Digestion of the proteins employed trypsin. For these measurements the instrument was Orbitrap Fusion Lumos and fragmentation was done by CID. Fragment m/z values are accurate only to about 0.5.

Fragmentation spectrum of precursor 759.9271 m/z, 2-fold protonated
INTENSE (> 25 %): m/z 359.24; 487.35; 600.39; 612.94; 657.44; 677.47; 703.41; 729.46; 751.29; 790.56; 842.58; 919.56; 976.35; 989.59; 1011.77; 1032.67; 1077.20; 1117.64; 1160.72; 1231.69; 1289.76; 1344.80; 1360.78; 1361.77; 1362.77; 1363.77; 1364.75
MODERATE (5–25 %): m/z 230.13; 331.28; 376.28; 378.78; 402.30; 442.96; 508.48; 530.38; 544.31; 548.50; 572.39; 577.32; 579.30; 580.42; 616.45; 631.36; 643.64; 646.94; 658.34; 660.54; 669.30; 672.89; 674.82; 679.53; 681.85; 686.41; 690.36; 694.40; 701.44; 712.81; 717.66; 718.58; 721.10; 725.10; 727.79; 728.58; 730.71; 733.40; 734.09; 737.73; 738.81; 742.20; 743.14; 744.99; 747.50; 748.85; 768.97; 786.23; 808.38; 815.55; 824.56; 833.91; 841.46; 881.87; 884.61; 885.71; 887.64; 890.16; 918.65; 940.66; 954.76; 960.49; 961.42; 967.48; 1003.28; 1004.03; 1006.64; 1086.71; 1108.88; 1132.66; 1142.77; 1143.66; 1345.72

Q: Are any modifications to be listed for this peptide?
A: Yes, the peptide is modified: a TMT 6/10/11-plex tag on the N-terminus.

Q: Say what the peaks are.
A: 402.30 [y3 +NIR], 530.38 [y4 +Q], 677.47 [y5 +F], 790.56 [y6 +L], 919.56 [y7 +E], 1032.67 [y8 +L], 1160.72 [y9 +Q], 359.24 [b1 +(tmt)-E], 487.35 [b2 +Q], 600.39 [b3 +L], 729.46 [b4 +E], 842.58 [b5 +L], 989.59 [b6 +F], 1117.64 [b7 +Q], 1231.69 [b8 +N], 1344.80 [b9 +I], 660.54 [y5-NH3], 824.56 [b5-H2O], 331.28 [a1], 572.39 [a3], 701.44 [a4], 751.29 [p-H2O(2+)], 1345.72 [b9 isotope]

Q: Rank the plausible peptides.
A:
  (tmt)-EQLELFQNIR 0.99

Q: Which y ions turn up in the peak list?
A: y3, y4, y5, y6, y7, y8 and y9.

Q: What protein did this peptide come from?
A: GTP-binding protein 4 (GTPBP4, Q9BZE4), residues 267 to 276.

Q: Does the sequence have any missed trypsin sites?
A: No site was missed.

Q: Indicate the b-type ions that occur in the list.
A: b1, b2, b3, b4, b5, b6, b7, b8 and b9.